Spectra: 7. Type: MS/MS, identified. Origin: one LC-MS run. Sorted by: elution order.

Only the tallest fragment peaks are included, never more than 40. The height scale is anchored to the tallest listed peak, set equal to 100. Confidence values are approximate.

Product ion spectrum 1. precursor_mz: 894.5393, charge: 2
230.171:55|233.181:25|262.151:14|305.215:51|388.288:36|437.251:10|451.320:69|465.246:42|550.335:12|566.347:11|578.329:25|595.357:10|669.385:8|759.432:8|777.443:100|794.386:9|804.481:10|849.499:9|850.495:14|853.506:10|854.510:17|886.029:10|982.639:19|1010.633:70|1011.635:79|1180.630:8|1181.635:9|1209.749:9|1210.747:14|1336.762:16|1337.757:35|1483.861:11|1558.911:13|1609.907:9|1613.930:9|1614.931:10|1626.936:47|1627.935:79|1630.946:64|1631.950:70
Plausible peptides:
#1 (tmtpro)-C(cam)IK(tmtpro)PNDK(tmtpro) isolated at M+1 [95%]
Ions assigned:
m/z 305.215: whole tag
m/z 437.251: a1
m/z 451.320: y1
m/z 465.246: b1
m/z 550.335: a2
m/z 566.347: y2
m/z 578.329: b2
m/z 759.432: y4-H2O
m/z 777.443: y4
m/z 982.639: a3
m/z 1010.633: b3
m/z 1011.635: b3 13C
m/z 1209.749: y5
m/z 1210.747: y5 13C
m/z 1336.762: b6
m/z 1337.757: b6 13C

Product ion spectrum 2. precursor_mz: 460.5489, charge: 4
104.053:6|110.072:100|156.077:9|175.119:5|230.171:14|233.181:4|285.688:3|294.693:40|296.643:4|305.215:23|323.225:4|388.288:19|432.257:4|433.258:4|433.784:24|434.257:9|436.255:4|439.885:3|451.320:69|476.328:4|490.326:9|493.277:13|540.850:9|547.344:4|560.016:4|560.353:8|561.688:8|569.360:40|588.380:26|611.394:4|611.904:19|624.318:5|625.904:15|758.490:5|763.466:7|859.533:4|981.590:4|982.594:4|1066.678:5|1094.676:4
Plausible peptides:
#1 (tmtpro)-EK(tmtpro)LTGLHK(tmtpro) isolated at M+1 [99%]
Ions assigned:
m/z 110.072: Imm-H
m/z 294.693: y2++
m/z 305.215: whole tag
m/z 433.784: b2++
m/z 434.257: b1
m/z 451.320: y1
m/z 490.326: b3++
m/z 540.850: b4++
m/z 560.353: b5-H2O++
m/z 569.360: b5++
m/z 588.380: y2
m/z 625.904: b6++
m/z 758.490: y4
m/z 859.533: y5

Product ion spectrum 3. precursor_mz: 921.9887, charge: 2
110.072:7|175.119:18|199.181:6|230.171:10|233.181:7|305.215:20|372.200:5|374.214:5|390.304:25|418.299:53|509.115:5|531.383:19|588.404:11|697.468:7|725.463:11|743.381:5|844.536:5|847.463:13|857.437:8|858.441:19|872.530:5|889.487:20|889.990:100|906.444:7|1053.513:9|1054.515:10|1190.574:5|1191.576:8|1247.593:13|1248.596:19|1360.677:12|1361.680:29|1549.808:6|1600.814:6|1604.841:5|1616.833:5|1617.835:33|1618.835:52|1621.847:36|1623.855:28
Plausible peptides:
#1 (tmtpro)-IIGHFYASQM(ox)AQR isolated at M+1 [99%]
Ions assigned:
m/z 110.072: Imm-H
m/z 175.119: y1
m/z 305.215: whole tag
m/z 374.214: y3
m/z 390.304: a1
m/z 418.299: b1
m/z 531.383: b2
m/z 588.404: b3
m/z 697.468: a4
m/z 725.463: b4
m/z 743.381: y7-CH4SO
m/z 844.536: a5
m/z 872.530: b5
m/z 889.487: parent-CH4SO++
m/z 889.990: parent-CH4SO++ 13C
m/z 906.444: y8-CH4SO
m/z 1053.513: y9-CH4SO
m/z 1054.515: y9-CH4SO 13C
m/z 1190.574: y10-CH4SO
m/z 1191.576: y10-CH4SO 13C
m/z 1247.593: y11-CH4SO
m/z 1248.596: y11-CH4SO 13C
m/z 1360.677: y12-CH4SO
m/z 1361.680: y12-CH4SO 13C

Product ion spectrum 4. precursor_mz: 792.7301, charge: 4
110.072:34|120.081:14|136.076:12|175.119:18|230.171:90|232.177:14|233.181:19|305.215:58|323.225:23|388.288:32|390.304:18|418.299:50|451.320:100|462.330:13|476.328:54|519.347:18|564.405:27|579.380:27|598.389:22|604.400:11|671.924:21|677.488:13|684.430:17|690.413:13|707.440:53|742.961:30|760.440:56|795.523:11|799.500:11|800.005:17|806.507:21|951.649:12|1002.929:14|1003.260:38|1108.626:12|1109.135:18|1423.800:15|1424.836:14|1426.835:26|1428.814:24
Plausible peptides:
#1 (tmtpro)-ITK(tmtpro)PFFAAISDEK(tmtpro)VQQK(tmtpro) isolated at M+1 [99%]
Ions assigned:
m/z 120.081: Imm-F
m/z 305.215: whole tag
m/z 390.304: a1
m/z 418.299: b1
m/z 451.320: y1
m/z 476.328: b3++
m/z 519.347: b2
m/z 579.380: y2
m/z 598.389: b5++
m/z 671.924: b6++
m/z 684.430: y6++
m/z 690.413: y3-NH3
m/z 707.440: y3
m/z 742.961: b8++
m/z 799.500: b9++
m/z 800.005: b9++ 13C
m/z 806.507: y4
m/z 951.649: b3
m/z 1108.626: y14++
m/z 1109.135: y14++ 13C

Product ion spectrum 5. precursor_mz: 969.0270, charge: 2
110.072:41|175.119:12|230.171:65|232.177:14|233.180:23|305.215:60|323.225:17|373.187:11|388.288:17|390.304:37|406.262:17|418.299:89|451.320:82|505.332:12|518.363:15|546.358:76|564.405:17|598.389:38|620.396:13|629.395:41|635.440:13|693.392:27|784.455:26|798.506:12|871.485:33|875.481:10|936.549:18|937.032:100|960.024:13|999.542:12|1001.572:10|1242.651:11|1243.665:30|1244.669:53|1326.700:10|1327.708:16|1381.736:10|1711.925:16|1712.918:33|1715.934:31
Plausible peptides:
#1 (tmtpro)-LQM(ox)PFQSGEFK(tmtpro) isolated at M+1 [99%]
Ions assigned:
m/z 305.215: whole tag
m/z 373.187: int PFQ
m/z 390.304: a1
m/z 418.299: b1
m/z 451.320: y1
m/z 518.363: a2
m/z 546.358: b2
m/z 598.389: y2
m/z 629.395: b3-CH4SO
m/z 693.392: b3
m/z 784.455: y4
m/z 871.485: y5
m/z 960.024: parent-NH3++
m/z 999.542: y6
m/z 1001.572: b6-CH4SO
m/z 1243.665: y8
m/z 1244.669: y8 13C
m/z 1326.700: y9-CH4SO
m/z 1327.708: y9-CH4SO 13C

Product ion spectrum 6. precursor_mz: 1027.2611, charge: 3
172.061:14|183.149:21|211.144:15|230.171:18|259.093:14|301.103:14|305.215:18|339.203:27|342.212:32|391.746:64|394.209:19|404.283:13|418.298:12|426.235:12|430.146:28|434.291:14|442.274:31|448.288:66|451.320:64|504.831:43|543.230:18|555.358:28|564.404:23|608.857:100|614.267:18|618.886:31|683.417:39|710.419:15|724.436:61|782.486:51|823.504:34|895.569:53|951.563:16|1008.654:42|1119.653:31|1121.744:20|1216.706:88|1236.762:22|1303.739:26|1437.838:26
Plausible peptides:
#1 (tmtpro)-HLQVILLDSNPLQSPPAQVC(cam)LK(tmtpro) isolated at M+1 [98%]
Ions assigned:
m/z 183.149: int PL-CO
m/z 211.144: int PL
m/z 305.215: whole tag
m/z 339.203: int PLQ
m/z 342.212: b3++
m/z 391.746: b4++
m/z 394.209: int PPAQ
m/z 426.235: int PLQS
m/z 434.291: y1-NH3
m/z 442.274: b1
m/z 448.288: b5++
m/z 451.320: y1
m/z 504.831: b6++
m/z 555.358: b2
m/z 564.404: y2
m/z 608.857: y8++
m/z 618.886: b8++
m/z 683.417: b3
m/z 710.419: b10-H2O++
m/z 724.436: y3
m/z 782.486: b4
m/z 823.504: y4
m/z 895.569: b5
m/z 951.563: y5
m/z 1008.654: b6
m/z 1119.653: y7
m/z 1121.744: b7
m/z 1216.706: y8
m/z 1236.762: b8
m/z 1303.739: y9
m/z 1437.838: b10

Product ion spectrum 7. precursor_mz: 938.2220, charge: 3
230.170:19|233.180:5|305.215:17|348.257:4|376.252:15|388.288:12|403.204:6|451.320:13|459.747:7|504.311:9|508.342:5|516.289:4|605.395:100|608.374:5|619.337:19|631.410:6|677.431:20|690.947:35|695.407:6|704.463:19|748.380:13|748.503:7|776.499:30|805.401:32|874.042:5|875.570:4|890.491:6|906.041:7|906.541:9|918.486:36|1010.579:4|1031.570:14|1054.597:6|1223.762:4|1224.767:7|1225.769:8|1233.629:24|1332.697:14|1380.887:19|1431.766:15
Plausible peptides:
#1 (tmtpro)-AQDEGLLSDVVPFK(tmtpro)VPGK(tmtpro) isolated at M+1 [99%]
Ions assigned:
m/z 305.215: whole tag
m/z 348.257: a1
m/z 376.252: b1
m/z 451.320: y1
m/z 504.311: b2
m/z 508.342: y2
m/z 605.395: y3
m/z 619.337: b3
m/z 677.431: int PFK(tmtpro)
m/z 690.947: y7++
m/z 704.463: y4
m/z 748.380: b4
m/z 776.499: int VPFK(tmtpro)
m/z 805.401: b5
m/z 890.491: a6
m/z 918.486: b6
m/z 1031.570: b7
m/z 1054.597: b14++
m/z 1233.629: b9
m/z 1332.697: b10
m/z 1380.887: y7
m/z 1431.766: b11

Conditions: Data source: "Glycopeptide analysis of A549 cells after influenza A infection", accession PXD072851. Sample details: organism: Homo sapiens; influenza A virus; strain: A549; material: cells; fraction: F13. Proteins were digested with trypsin. The technique used to fragment the peptides was HCD.